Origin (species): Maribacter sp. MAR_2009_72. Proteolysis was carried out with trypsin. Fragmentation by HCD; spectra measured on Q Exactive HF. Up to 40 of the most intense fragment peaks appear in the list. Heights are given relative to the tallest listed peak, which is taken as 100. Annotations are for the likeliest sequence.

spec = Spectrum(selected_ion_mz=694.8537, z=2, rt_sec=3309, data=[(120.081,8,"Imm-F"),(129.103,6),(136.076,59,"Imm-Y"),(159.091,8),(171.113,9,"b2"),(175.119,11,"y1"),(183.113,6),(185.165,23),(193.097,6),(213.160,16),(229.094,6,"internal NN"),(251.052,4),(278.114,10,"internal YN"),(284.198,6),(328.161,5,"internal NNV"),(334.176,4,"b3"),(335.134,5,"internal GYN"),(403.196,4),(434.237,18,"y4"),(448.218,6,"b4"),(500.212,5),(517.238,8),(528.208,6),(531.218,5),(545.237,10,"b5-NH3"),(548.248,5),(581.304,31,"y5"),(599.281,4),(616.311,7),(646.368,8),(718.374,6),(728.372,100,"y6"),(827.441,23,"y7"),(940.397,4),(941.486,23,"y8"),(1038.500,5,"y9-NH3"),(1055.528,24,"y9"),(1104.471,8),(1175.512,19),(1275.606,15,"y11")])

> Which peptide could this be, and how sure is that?
IGYNNVFFSTAR (prob. 0.99)

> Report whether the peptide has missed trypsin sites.
None.